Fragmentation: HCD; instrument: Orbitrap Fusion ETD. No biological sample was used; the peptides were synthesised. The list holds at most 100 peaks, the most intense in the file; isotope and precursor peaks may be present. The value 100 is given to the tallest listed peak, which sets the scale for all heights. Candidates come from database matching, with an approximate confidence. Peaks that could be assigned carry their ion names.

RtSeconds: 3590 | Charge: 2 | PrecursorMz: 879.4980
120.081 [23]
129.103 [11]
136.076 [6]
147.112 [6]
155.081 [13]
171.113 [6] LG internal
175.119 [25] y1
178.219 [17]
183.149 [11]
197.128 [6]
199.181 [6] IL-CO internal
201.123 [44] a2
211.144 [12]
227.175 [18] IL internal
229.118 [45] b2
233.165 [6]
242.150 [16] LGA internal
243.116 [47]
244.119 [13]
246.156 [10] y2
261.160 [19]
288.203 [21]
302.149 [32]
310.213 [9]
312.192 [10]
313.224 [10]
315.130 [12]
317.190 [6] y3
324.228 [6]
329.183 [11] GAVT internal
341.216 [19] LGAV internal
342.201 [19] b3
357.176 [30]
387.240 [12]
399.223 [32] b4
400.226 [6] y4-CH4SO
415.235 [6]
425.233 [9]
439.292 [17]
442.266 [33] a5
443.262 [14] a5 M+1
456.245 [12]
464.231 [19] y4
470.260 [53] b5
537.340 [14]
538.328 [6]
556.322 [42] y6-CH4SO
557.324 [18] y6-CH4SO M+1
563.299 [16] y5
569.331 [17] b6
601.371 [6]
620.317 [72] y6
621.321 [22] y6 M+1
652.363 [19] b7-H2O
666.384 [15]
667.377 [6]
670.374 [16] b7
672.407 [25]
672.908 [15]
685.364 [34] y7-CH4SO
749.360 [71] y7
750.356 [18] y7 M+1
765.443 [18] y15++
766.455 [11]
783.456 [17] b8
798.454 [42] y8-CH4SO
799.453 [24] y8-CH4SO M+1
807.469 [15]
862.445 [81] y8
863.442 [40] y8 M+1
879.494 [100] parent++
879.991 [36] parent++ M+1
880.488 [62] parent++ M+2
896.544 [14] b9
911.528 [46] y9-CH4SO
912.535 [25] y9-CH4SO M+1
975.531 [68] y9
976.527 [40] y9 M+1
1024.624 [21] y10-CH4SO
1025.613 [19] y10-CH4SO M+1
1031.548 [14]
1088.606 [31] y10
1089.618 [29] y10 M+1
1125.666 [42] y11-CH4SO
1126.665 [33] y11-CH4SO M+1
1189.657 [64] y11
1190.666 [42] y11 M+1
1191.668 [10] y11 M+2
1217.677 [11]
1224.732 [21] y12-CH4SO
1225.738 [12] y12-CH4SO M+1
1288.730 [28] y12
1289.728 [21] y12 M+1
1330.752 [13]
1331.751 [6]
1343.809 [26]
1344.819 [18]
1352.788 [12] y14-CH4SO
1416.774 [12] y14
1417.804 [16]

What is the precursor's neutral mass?
M = (m/z − 1.00728) × 2 = 1756.981 Da.

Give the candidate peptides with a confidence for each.
DILGAVTLLLEGVM[Oxidation]AAR
Certainty: confident

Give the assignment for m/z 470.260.
m/z 470.260 is b5: the first 5 residues (DILGA), charge 1+.

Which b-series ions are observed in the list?
b2, b3, b4, b5, b6, b7, b8 and b9.

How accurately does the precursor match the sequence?
m/z (calc) = 879.4951; error = +3.3 ppm.

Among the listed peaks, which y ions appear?
y1, y2, y3, y4, y5, y6, y7, y8, y9, y10, y11, y12, y14 and y15.